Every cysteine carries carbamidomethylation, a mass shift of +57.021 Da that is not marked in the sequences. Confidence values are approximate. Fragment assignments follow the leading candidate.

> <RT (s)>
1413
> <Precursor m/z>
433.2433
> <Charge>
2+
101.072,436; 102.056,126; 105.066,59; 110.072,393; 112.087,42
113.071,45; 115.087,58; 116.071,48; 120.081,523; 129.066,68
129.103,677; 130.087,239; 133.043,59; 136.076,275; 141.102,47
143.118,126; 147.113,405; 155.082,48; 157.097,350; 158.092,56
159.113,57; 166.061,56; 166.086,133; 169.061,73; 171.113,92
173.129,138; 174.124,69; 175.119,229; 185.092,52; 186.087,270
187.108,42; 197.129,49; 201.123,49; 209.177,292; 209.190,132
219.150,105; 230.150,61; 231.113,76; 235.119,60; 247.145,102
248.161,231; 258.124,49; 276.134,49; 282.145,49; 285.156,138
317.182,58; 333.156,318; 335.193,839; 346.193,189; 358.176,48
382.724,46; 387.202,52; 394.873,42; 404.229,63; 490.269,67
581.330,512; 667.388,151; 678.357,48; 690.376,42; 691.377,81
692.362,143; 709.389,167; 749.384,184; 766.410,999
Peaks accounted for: 147.113 y1; 248.161 y2; 335.193 y3; 581.330 y5; 709.389 y6; 766.410 y7; 157.097 b2; 285.156 b3; 130.087 y1-NH3; 230.150 y2-H2O; 317.182 y3-H2O; 691.377 y6-H2O; 692.362 y6-NH3; 346.193 y6-H2O^2; 749.384 y7-NH3; 129.103 a2; 158.092 int GQ-CO; 159.113 int VS-CO; 186.087 int GQ; 187.108 int VS; 219.150 int FV-CO; 247.145 int FV; 276.134 int QF; 333.156 int GQF; 101.072 imm(Q); 120.081 imm(F)
ID: VGQFVSTK
Match probability: 99%
Chemical formula: C39H64N10O12
Calculated mass: 864.4705 Da
Matched intensity: 67%
Bond coverage: 6 of 7
Stretches of unproven order: F4-V5

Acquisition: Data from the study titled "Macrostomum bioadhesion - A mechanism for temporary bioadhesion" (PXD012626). The sample comes from Macrostomum lignano. Digestion of the proteins employed trypsin. Instrument: Q Exactive (fragmentation by HCD).